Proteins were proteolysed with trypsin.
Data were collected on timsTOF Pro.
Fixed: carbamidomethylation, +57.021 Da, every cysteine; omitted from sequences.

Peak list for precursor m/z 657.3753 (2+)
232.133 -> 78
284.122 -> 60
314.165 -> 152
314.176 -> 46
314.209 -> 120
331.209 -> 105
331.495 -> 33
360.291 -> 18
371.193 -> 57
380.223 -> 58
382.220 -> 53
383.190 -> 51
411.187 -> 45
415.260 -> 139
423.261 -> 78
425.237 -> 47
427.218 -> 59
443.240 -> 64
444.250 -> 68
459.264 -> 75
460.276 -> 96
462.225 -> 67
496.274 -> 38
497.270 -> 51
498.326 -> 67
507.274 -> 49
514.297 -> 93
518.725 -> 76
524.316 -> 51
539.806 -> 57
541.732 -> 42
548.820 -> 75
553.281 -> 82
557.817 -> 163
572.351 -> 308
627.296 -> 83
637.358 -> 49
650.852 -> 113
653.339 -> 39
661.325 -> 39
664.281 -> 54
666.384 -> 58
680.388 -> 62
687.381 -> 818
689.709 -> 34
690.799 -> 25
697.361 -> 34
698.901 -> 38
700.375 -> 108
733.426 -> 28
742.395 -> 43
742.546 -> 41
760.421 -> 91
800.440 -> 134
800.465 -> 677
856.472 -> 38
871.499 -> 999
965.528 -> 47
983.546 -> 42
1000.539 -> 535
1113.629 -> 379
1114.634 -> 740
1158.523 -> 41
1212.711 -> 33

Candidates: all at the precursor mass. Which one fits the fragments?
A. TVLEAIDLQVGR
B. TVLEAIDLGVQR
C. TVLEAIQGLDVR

(A)
Tally of matched b and y ions: 13 for A, 11 for B and 8 for C.

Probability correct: 99%
Matched peaks:
871.499 → y8
687.381 → y6
800.465 → y7
1000.539 → y9
1113.629 → y10
572.351 → y5
314.209 → b3
331.209 → y3
514.297 → b5
459.264 → y4
425.237 → b4-H2O
965.528 → b9-H2O
742.395 → b7
983.546 → b9
496.274 → b5-H2O
1212.711 → y11